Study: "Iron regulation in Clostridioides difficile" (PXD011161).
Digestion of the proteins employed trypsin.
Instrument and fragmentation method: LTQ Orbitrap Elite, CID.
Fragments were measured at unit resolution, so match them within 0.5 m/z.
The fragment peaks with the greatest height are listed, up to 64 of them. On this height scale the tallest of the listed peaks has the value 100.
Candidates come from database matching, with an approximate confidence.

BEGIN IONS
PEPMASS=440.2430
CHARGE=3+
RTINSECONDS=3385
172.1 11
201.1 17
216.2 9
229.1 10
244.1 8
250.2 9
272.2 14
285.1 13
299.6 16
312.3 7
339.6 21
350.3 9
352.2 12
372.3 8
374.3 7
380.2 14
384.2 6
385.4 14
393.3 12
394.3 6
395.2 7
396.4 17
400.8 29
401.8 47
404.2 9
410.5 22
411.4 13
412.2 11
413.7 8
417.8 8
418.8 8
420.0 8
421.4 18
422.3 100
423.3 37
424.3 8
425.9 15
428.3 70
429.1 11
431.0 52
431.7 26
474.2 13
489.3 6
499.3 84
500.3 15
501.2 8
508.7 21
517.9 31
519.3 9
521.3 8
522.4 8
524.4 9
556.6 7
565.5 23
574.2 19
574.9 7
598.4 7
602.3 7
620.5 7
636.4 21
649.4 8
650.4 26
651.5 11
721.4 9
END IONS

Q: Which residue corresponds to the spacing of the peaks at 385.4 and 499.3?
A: Spacing 113.9 -> asparagine (N), residue mass 114.0.

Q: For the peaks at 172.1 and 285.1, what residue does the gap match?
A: It works out to 113.0, which fits leucine or isoleucine (L/I) (residue mass 113.1).

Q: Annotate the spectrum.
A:
ion	m/z
b2	172.1
y2	272.2
b3	285.1
y6++	350.3
b4	372.3
y3	385.4
y7++	400.8
b8-H2O++	401.8
y8++	474.2
y4	499.3
y4 iso1	500.3
y9++	517.9
b5	519.3
b10++	524.4
y5	598.4
b6-H2O	602.3
b6	620.5
b7	721.4

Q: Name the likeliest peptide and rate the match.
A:
- GNISFTTVNLPR - 99%

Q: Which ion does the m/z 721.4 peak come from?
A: m/z: 721.4 | Ion: b7 | Description: the first 7 residues (GNISFTT), charge 1+